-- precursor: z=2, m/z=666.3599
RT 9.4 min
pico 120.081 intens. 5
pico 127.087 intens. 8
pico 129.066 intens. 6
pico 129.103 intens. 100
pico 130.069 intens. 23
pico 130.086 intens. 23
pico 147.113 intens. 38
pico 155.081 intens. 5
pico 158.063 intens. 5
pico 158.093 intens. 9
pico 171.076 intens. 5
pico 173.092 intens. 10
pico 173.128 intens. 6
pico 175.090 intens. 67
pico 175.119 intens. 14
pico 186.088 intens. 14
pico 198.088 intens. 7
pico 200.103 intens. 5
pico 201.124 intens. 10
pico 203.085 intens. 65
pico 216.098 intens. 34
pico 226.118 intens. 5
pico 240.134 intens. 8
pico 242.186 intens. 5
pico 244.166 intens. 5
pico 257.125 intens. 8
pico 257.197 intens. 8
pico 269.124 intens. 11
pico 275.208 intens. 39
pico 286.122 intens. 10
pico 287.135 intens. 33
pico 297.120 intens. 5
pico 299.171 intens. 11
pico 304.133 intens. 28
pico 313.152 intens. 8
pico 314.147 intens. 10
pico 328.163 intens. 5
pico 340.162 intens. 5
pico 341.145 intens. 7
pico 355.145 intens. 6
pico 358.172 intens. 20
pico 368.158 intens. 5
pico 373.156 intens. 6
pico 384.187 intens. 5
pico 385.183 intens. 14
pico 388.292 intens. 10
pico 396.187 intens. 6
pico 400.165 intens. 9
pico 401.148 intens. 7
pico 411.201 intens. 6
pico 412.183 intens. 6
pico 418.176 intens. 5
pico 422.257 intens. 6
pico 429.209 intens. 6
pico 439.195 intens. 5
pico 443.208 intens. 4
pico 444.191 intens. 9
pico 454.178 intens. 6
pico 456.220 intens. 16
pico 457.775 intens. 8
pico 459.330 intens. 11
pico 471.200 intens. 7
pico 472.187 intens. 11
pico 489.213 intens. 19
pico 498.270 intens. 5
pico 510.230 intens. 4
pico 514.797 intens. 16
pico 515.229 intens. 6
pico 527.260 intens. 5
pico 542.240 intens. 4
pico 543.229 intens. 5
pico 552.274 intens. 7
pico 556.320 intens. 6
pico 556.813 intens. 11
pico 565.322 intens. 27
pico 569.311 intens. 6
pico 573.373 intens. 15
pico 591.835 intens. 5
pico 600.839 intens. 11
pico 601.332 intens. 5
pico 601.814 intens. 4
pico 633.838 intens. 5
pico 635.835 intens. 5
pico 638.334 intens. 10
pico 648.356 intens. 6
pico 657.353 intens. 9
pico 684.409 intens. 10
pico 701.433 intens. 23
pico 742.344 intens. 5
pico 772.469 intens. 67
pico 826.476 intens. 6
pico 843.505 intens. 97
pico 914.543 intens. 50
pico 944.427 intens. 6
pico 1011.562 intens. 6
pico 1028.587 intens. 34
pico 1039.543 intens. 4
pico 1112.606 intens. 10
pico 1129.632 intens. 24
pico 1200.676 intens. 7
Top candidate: MATNAAAQNAIKK - confident
Chemical formula: C55H98N18O18S
Explained intensity: 80%
Neutral mass: 1330.705 Da
Fragment annotation:
147.113  y_1
275.208  y_2
388.292  y_3
459.330  y_4
573.373  y_5
701.433  y_6
772.469  y_7
843.505  y_8
422.257  y_8^2
914.543  y_9
457.775  y_9^2
1028.587  y_10
514.797  y_10^2
1129.632  y_11
565.322  y_11^2
1200.676  y_12
600.839  y_12^2
203.085  b_2
304.133  b_3
418.176  b_4
489.213  b_5
944.427  b_10
129.103  y_1-18
130.086  y_1-17
257.197  y_2-18
684.409  y_6-17
826.476  y_8-17
1011.562  y_10-17
1112.606  y_11-17
556.320  y_11-18^2
556.813  y_11-17^2
591.835  y_12-18^2
286.122  b_3-18
400.165  b_4-18
401.148  b_4-17
471.200  b_5-18
472.187  b_5-17
542.240  b_6-18
543.229  b_6-17
175.090  a_2
657.353  p-18^2
155.081  internal-AT-18
158.093  internal-NA-28
173.092  internal-AT
186.088  internal-NA
198.088  internal-TN-18
200.103  internal-AQ
216.098  internal-TN
242.186  internal-IK
257.125  internal-NAA
269.124  internal-ATN-18
287.135  internal-ATN
299.171  internal-NAI
314.147  internal-AQN
328.163  internal-NAAA
358.172  internal-ATNA
385.183  internal-AAQN

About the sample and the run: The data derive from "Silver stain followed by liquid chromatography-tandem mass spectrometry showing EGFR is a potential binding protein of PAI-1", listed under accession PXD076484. The specimen is from Homo sapiens. Enzyme used for proteolysis: trypsin. The measurements used Q Exactive Plus as the mass spectrometer and HCD for fragmentation.